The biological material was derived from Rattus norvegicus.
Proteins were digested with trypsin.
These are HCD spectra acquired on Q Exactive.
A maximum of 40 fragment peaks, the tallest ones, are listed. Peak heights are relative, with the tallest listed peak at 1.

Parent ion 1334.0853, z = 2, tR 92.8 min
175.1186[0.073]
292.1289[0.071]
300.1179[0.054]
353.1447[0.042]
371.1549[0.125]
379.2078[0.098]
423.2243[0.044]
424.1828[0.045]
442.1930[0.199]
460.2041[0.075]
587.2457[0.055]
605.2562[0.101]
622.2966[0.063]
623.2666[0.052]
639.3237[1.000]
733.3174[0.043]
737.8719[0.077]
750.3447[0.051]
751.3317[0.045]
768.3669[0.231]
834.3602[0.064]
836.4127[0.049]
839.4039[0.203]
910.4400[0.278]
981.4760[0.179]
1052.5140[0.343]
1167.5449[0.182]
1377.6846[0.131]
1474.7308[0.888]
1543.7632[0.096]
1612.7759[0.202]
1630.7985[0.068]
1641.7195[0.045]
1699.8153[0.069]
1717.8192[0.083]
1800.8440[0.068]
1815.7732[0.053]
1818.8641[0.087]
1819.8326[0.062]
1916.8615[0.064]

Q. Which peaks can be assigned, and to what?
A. 175.1186 = y1+ +R | 379.2078 = y3+ +GF | 639.3237 = y5+ +PY | 768.3669 = y6+ +E | 839.4039 = y7+ +A | 910.4400 = y8+ +A | 981.4760 = y9+ +A | 1052.5140 = y10+ +A | 1167.5449 = y11+ +D | 1377.6846 = y13+ +PI | 1474.7308 = y14+ +P | 737.8719 = y14++ | 1641.7195 = y15+ +S(+79.97) | 1815.7732 = y17+ +SS | 1916.8615 = y18+ +T | 460.2041 = b5+ | 623.2666 = b6+ +Y | 751.3317 = b7+ +Q | 622.2966 = y5-NH3+ | 1543.7632 = y15-H3PO4+ | 1630.7985 = y16-H3PO4+ | 1717.8192 = y17-H3PO4+ | 1818.8641 = y18-H3PO4+ | 300.1179 = b3-H2O+ | 371.1549 = b4-H2O+ | 442.1930 = b5-H2O+ | 605.2562 = b6-H2O+ | 733.3174 = b7-H2O+ | 834.3602 = b8-H2O+ | 292.1289 = int YQ | 423.2243 = int PPID

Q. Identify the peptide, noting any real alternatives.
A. ESTAAYQTSSS(+79.97)PPIDAAAAEPYGFR
Reliability: 0.98

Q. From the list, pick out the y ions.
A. y1, y3, y5, y6, y7, y8, y9, y10, y11, y13, y14, y15, y17 and y18.